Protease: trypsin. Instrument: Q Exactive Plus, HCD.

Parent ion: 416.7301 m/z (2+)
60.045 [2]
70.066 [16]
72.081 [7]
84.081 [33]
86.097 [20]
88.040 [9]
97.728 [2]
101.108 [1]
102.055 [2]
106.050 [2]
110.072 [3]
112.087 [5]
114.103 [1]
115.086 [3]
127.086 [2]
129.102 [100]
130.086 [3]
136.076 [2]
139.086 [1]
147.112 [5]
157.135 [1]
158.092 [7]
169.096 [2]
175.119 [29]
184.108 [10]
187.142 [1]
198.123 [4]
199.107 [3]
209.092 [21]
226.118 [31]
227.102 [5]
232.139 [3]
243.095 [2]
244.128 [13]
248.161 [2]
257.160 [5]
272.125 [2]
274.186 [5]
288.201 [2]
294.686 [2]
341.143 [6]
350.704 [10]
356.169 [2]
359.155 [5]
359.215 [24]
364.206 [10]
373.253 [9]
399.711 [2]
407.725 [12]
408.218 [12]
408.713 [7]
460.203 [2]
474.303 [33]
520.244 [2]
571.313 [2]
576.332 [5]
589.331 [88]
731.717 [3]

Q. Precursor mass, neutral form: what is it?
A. 831.446 Da, from (m/z − 1.00728) × 2.

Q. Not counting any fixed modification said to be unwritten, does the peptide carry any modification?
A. No, none.

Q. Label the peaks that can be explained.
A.
ion	m/z
imm(V)	72.081
imm(K-17)	84.081
a1	88.040
imm(K)	101.108
imm(R-17)	112.087
y1-17	158.092
y1	175.119
b2-18	226.118
b2-17	227.102
b2	244.128
y2-17	257.160
y2	274.186
b3-18	341.143
y6-17^2	350.704
b3	359.155
y6^2	359.215
y3	373.253
parent-18^2	407.725
parent-17^2	408.218
b4	460.203
y4	474.303
y5-18	571.313
y5	589.331

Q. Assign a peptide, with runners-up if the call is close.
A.
1. DKDTVVR [secure]

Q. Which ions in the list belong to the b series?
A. b2, b3 and b4.

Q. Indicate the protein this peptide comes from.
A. Tubulin-specific chaperone D (TBCD, Q9BTW9), residues 371 to 377.

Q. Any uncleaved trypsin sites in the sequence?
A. 1 skipped, after K2.

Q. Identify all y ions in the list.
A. y1, y2, y3, y4, y5 and y6.